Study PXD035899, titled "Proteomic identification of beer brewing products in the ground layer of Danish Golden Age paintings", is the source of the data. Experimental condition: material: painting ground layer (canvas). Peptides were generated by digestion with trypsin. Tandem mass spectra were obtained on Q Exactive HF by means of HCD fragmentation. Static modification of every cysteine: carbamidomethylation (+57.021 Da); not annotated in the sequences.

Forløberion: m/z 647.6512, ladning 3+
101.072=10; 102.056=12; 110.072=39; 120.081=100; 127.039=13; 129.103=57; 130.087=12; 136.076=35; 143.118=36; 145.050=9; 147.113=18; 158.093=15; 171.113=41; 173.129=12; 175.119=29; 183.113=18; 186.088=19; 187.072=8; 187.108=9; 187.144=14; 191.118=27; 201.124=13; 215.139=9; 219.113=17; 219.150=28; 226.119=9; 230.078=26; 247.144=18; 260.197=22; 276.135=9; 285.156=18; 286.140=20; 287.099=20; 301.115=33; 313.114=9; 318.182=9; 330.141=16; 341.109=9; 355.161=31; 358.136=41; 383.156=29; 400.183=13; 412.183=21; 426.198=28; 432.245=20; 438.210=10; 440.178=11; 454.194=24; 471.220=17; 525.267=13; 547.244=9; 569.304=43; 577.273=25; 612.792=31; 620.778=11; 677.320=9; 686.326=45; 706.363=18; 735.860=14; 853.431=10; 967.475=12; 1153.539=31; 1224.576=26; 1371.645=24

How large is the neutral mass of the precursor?
With 1.00728 as the proton mass, (m/z − 1.00728) × 3 = 1939.932 Da.

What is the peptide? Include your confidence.
LGDNAVFAGENFHHGDKL (confidence 0.99)

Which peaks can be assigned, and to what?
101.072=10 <unassigned>; 102.056=12 <immonium E>; 110.072=39 <immonium H>; 120.081=100 <immonium F>; 127.039=13 <unassigned>; 129.103=57 <unassigned>; 130.087=12 <unassigned>; 136.076=35 <unassigned>; 143.118=36 <a2>; 145.050=9 <unassigned>; 147.113=18 <unassigned>; 158.093=15 <int(NA-CO)>; 171.113=41 <b2>; 173.129=12 <unassigned>; 175.119=29 <unassigned>; 183.113=18 <unassigned>; 186.088=19 <int(NA)>; 187.072=8 <int(GE)>; 187.108=9 <unassigned>; 187.144=14 <unassigned>; 191.118=27 <int(FA-CO)>; 201.124=13 <unassigned>; 215.139=9 <unassigned>; 219.113=17 <int(FA)>; 219.150=28 <int(VF-CO)>; 226.119=9 <unassigned>; 230.078=26 <int(DN)>; 247.144=18 <int(VF)>; 260.197=22 <y2>; 276.135=9 <int(FAG)>; 285.156=18 <y5²⁺>; 286.140=20 <b3>; 287.099=20 <int(GDN)>; 301.115=33 <int(DNA)>; 313.114=9 <unassigned>; 318.182=9 <int(AVF)>; 330.141=16 <unassigned>; 341.109=9 <unassigned>; 355.161=31 <unassigned>; 358.136=41 <int(GDNA)>; 383.156=29 <b4-NH3>; 400.183=13 <b4>; 412.183=21 <unassigned>; 426.198=28 <unassigned>; 432.245=20 <y4>; 438.210=10 <int(HGDK)>; 440.178=11 <unassigned>; 454.194=24 <b5-NH3>; 471.220=17 <b5>; 525.267=13 <unassigned>; 547.244=9 <unassigned>; 569.304=43 <y5>; 577.273=25 <y10²⁺>; 612.792=31 <y11²⁺>; 620.778=11 <unassigned>; 677.320=9 <y12-H2O²⁺>; 686.326=45 <y12²⁺>; 706.363=18 <y6>; 735.860=14 <y13²⁺>; 853.431=10 <y7>; 967.475=12 <y8>; 1153.539=31 <y10>; 1224.576=26 <y11>; 1371.645=24 <y12>

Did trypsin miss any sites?
1 (after K17).

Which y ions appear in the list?
y2, y4, y5, y6, y7, y8, y10, y11, y12 and y13.